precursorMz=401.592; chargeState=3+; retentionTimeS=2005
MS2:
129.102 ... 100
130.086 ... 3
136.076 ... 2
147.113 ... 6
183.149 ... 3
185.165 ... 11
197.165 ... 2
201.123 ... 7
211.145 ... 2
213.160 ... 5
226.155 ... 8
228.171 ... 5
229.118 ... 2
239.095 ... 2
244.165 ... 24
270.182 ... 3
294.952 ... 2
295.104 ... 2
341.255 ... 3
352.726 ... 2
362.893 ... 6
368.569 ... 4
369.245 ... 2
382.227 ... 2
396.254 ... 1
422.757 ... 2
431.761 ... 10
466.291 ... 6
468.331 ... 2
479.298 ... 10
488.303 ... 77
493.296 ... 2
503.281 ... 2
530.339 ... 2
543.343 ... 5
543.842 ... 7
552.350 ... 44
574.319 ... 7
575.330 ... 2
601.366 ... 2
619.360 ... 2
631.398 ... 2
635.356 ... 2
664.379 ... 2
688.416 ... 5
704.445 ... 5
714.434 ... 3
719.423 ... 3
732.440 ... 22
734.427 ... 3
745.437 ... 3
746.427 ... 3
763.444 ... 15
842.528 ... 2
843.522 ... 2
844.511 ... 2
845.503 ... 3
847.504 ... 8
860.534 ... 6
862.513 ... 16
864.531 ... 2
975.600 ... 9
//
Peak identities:
m/z 129.102: y1-H2O
m/z 130.086: y1-NH3
m/z 136.076: imm Y
m/z 147.113: y1
m/z 185.165: int. LV-CO
m/z 211.145: b2-NH3
m/z 213.160: int. LV
m/z 226.155: y2-H2O
m/z 228.171: b2
m/z 244.165: y2
m/z 341.255: b3
m/z 368.569: y9^3+
m/z 382.227: y6^2+
m/z 422.757: y7-H2O^2+
m/z 431.761: y7^2+
m/z 468.331: int. LVVR
m/z 479.298: y8-H2O^2+
m/z 488.303: y8^2+
m/z 543.343: y9-H2O^2+
m/z 543.842: y9-NH3^2+
m/z 552.350: y9^2+
m/z 664.379: y5
m/z 745.437: y6-H2O
m/z 763.444: y6
m/z 844.511: y7-H2O
m/z 862.513: y7
m/z 975.600: y8
Leading candidate: VKLVVRYTPK (0.99)
Modified residues: none; Matched intensity: 75%; Measured neutral mass: 1201.754 Da; Order not shown by the fragments: R6-T8

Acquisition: The sample was prepared from Homo sapiens. Peptides were fragmented with HCD.